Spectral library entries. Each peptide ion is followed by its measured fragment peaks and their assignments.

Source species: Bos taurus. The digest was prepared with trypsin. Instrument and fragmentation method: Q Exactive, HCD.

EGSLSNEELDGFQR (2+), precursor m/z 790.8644
- 147.113 : 71
- 175.118 : 35 y1
- 187.108 : 20
- 215.102 : 23
- 217.062 : 84
- 233.092 : 21
- 244.166 : 69
- 256.092 : 33 b3-H2O
- 274.102 : 31 b3
- 304.005 : 18
- 310.176 : 20
- 341.180 : 26
- 354.138 : 19
- 429.178 : 19
- 456.206 : 27 b5-H2O
- 507.269 : 79 y4
- 622.294 : 60 y5
- 705.367 : 28
- 735.376 : 58 y6
- 749.369 : 48
- 758.870 : 24
- 773.376 : 29
- 781.368 : 90
- 864.431 : 67 y7
- 865.409 : 24
- 935.447 : 18
- 993.467 : 50 y8
- 1008.508 : 19
- 1009.505 : 32
- 1010.508 : 37
- 1020.456 : 26
- 1034.508 : 32
- 1058.565 : 55
- 1106.525 : 49
- 1107.507 : 69 y9
- 1123.494 : 19
- 1133.545 : 25
- 1194.534 : 100 y10
- 1205.568 : 35
- 1320.630 : 26
Est. probability: 99%

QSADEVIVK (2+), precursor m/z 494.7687
- 147.113 : 73 y1
- 157.133 : 29
- 159.092 : 17
- 171.076 : 18
- 171.149 : 29
- 173.128 : 52
- 175.119 : 22
- 185.092 : 17
- 197.128 : 16
- 199.071 : 16 b2-NH3
- 199.180 : 22
- 201.123 : 37
- 215.138 : 29
- 243.134 : 28
- 246.181 : 41 y2
- 260.197 : 16
- 262.152 : 25
- 303.971 : 19
- 314.172 : 20
- 357.217 : 19
- 359.264 : 19 y3
- 373.173 : 16
- 485.763 : 100 parent-H2O++
- 569.303 : 16
- 587.375 : 18 y5
- 589.315 : 16
- 605.282 : 26
- 612.261 : 24 b6-H2O
- 650.322 : 18
- 685.847 : 18
- 702.411 : 31
- 725.344 : 29 b7-H2O
- 745.340 : 18
- 746.372 : 28
- 760.421 : 17
- 773.439 : 20 y7
- 789.396 : 70
- 803.391 : 32
- 860.459 : 16
- 876.435 : 27
Est. probability: 99%

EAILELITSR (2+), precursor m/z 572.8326
- 147.113 : 3
- 155.082 : 8
- 157.134 : 2
- 173.092 : 18 a2
- 175.119 : 6 y1
- 183.077 : 13 b2-H2O
- 187.108 : 3
- 199.181 : 11 internal IL-CO
- 201.087 : 49 b2
- 215.139 : 6 internal IT
- 227.175 : 8 internal IL
- 243.134 : 22 internal LE
- 262.152 : 7 y2
- 268.165 : 10
- 296.160 : 14 b3-H2O
- 303.968 : 3
- 304.012 : 2
- 314.171 : 26 b3
- 346.171 : 3 y3-NH3
- 356.219 : 10 internal ILE
- 363.199 : 33 y3
- 372.176 : 2
- 381.249 : 8
- 409.246 : 13 b4-H2O
- 427.255 : 4 b4
- 443.213 : 4
- 469.299 : 2 internal ILEL
- 476.283 : 40 y4
- 538.286 : 9 b5-H2O
- 556.298 : 5 b5
- 589.367 : 73 y5
- 597.341 : 2
- 669.381 : 2 b6
- 690.247 : 2
- 700.398 : 8 y6-H2O
- 718.409 : 100 y6
- 813.481 : 4 y7-H2O
- 831.493 : 90 y7
- 944.579 : 22 y8
- 1001.550 : 2
Est. probability: 99%

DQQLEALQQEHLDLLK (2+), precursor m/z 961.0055
- 147.113 : 18 y1
- 244.093 : 21 b2
- 260.196 : 12 y2
- 261.090 : 14
- 272.171 : 11
- 303.963 : 14
- 304.005 : 23
- 304.161 : 16
- 372.149 : 40 b3
- 373.279 : 15 y3
- 485.233 : 26 b4
- 488.307 : 18 y4
- 601.391 : 10 y5
- 614.274 : 10 b5
- 637.813 : 11
- 682.343 : 17
- 686.320 : 10
- 690.881 : 10
- 738.450 : 11 y6
- 830.950 : 13 y14-NH3++
- 831.447 : 18 y14-NH3++ isotope
- 952.457 : 10
- 952.992 : 12
- 995.538 : 18 y8
- 1106.569 : 14 y9-NH3
- 1123.594 : 17 y9
- 1236.692 : 23 y10
- 1273.628 : 47
- 1274.632 : 100
- 1286.734 : 10
- 1307.733 : 36 y11
- 1402.657 : 18
- 1403.669 : 26
- 1436.764 : 29 y12
- 1437.785 : 26
- 1438.742 : 20
- 1489.689 : 12
- 1549.852 : 25 y13
- 1775.873 : 11
- 1831.859 : 12
Est. probability: 99%

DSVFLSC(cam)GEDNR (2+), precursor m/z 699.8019
- 147.112 : 36
- 175.120 : 14 y1
- 183.113 : 17
- 186.123 : 19
- 201.123 : 24
- 213.087 : 18
- 217.158 : 53
- 218.150 : 65
- 229.118 : 27
- 233.165 : 17
- 247.144 : 14
- 284.123 : 57 b3-H2O
- 289.161 : 18 y2
- 302.135 : 37 b3
- 303.980 : 12
- 314.136 : 15
- 344.146 : 13
- 430.229 : 97
- 449.203 : 15 b4
- 529.265 : 16
- 561.268 : 23
- 590.253 : 14 y5
- 614.318 : 51
- 633.311 : 10
- 642.307 : 38
- 676.330 : 9
- 691.324 : 11
- 704.355 : 11
- 750.307 : 28
- 817.388 : 20
- 817.713 : 12
- 837.314 : 100 y7
- 856.394 : 9
- 904.913 : 12
- 936.415 : 42
- 950.398 : 49 y8
- 961.437 : 17
- 1010.960 : 11
- 1097.464 : 51 y9
- 1280.563 : 11
Est. probability: 99%